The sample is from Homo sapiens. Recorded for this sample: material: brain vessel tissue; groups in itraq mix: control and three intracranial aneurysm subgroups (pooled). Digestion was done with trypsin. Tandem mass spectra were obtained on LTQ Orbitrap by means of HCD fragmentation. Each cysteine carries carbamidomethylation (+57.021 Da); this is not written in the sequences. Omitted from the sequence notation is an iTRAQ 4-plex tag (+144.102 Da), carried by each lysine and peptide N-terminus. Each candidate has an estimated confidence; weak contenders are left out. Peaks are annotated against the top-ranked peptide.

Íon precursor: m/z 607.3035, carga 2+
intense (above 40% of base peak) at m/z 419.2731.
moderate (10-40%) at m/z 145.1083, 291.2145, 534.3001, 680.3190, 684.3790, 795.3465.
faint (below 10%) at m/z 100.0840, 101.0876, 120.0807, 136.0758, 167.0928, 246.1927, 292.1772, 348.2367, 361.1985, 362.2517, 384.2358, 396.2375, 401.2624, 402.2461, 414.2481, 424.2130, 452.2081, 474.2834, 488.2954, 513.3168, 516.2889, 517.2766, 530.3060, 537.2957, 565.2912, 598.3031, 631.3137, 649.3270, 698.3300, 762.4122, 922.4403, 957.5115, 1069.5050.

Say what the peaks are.
419.2731 -> y_3 | 291.2145 -> y_1 | 534.3001 -> y_4 | 680.3190 -> b_4 | 795.3465 -> b_5 | 145.1083 -> intact tag | 649.3270 -> y_5 | 362.2517 -> y_2 | 452.2081 -> b_2 | 516.2889 -> y_4-H2O | 762.4122 -> y_6 | 292.1772 -> b_1 | 598.3031 -> parent-H2O++ | 402.2461 -> y_3-NH3 | 120.0807 -> imm(F) | 424.2130 -> a_2 | 565.2912 -> b_3 | 401.2624 -> y_3-H2O | 922.4403 -> y_7 | 517.2766 -> y_4-NH3 | 537.2957 -> a_3 | 631.3137 -> y_5-H2O

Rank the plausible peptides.
FCLDN(deam)GAK
Chance of being right: 0.90

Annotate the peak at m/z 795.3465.
The peak at m/z 795.3465 belongs to b_5, i.e. the first 5 residues (FCLDN), charge 1+.

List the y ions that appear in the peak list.
y1, y2, y3, y4, y5, y6 and y7.

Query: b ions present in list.
b1, b2, b3, b4 and b5.

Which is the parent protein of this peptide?
Phosphoglycerate kinase 1 (PGK1, P00558), residues 49 to 56.